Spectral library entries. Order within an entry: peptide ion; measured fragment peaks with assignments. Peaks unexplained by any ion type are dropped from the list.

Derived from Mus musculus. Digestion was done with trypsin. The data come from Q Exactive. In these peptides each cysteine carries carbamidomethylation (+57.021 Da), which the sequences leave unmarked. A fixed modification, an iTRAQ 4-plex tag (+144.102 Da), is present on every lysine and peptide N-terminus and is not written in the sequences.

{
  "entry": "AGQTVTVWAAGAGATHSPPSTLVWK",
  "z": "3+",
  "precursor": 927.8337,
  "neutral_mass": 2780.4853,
  "peak_mz": [110.0710, 145.1090, 159.0920, 216.1450, 225.0980, 291.2140, 401.2260, 430.2290, 477.2940, 484.2640, 496.2760, 502.2720, 536.3200, 576.3630, 595.3490, 601.3430, 684.3800, 702.3910, 783.4500, 801.4600, 974.5800, 1058.5740, 1071.6310],
  "RelativeIntensity": [58, 54, 41, 16, 14, 100, 35, 19, 82, 25, 19, 26, 14, 28, 17, 33, 47, 41, 41, 44, 21, 14, 60],
  "ion": ["immonium H", "cleaved tag", "immonium W", "b1", "int. HS", "y1", "b3", "int. QTVT", "y2", "b4-18", "int. PPSTL", "b4", "y8(2+)", "y3", "int. PPSTLV", "b5", "b6-18", "b6", "b7-18", "b7", "y7", "b9", "y8"]
}
Probability: 0.99

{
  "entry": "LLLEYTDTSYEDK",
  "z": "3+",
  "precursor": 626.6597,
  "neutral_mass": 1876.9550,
  "peak_mz": [136.0760, 145.1080, 199.0710, 217.0820, 258.1930, 265.1180, 291.2150, 371.2770, 406.2420, 456.3670, 484.3610, 517.2740, 535.2850, 585.4100, 613.4040, 698.3480, 776.4680, 785.3810, 859.5040, 886.4290, 992.5420],
  "RelativeIntensity": [85, 17, 8, 11, 15, 8, 100, 30, 45, 12, 40, 22, 44, 8, 91, 33, 24, 19, 7, 7, 11],
  "ion": ["immonium Y", "cleaved tag", "int. TD-18", "int. TD", "b1", "int. YT", "y1", "b2", "y2", "a3", "b3", "y3-18", "y3", "a4", "b4", "y4", "b5", "y5", "b6-18", "y6", "b7"]
}
Probability: 0.99

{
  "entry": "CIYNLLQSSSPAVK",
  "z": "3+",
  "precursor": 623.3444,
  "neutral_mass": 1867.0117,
  "peak_mz": [136.0760, 145.1090, 169.0970, 279.6900, 291.2150, 305.1400, 390.2830, 418.2240, 461.3200, 558.3730, 581.2870, 645.4050, 667.3360, 695.3310, 732.4370, 780.4210, 808.4150, 819.4700, 921.4990, 930.5030],
  "RelativeIntensity": [36, 12, 7, 12, 58, 11, 28, 18, 19, 57, 20, 12, 8, 100, 9, 11, 73, 14, 11, 6],
  "ion": ["immonium Y", "cleaved tag", "int. PA", "y4(2+)", "y1", "b1", "y2", "b2", "y3", "y4", "b3", "y5", "a4", "b4", "y6", "a5", "b5", "y7", "b6", "y8-17"]
}
Probability: 0.99